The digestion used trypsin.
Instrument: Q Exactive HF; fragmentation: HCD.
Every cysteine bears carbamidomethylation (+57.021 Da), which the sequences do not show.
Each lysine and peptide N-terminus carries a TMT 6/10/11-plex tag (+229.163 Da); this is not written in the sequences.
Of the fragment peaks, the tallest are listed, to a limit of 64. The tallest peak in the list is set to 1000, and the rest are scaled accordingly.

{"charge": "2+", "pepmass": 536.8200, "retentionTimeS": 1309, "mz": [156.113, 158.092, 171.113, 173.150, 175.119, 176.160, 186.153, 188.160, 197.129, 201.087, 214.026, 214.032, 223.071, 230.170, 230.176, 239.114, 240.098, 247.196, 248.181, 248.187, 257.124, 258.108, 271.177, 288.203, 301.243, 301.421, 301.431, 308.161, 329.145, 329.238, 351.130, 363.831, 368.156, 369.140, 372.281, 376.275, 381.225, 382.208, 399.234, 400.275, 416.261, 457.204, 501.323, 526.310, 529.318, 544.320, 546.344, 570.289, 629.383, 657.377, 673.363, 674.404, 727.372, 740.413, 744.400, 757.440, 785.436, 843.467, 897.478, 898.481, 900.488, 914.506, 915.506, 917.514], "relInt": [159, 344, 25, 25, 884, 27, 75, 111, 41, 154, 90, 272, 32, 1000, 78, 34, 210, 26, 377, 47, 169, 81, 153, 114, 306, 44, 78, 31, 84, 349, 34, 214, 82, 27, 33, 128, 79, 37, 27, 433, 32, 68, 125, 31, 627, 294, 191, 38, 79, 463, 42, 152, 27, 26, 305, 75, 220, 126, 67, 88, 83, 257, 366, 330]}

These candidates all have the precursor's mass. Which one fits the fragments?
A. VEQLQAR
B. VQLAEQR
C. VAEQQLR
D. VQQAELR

C, that is, VAEQQLR. Matched b and y fragment ions: 3 for A, 3 for B, 11 for C and 5 for D.

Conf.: secure
Fragment assignments:
y1: 175.119
y2: 288.203
y3: 416.261
y4: 544.320
y5: 673.363
y6: 744.400
b1: 329.238
b2: 400.275
b3: 529.318
b4: 657.377
b5: 785.436
y1-NH3: 158.092
y2-NH3: 271.177
y3-NH3: 399.234
y4-H2O: 526.310
y6-NH3: 727.372
a1: 301.243
a2: 372.281
a3: 501.323
a4: 629.383
a5: 757.440
internal-AE: 201.087
internal-EQ-H2O: 240.098
internal-QQ: 257.124
internal-EQ: 258.108
internal-AEQ: 329.145
internal-AEQQ: 457.204
intact tag: 230.170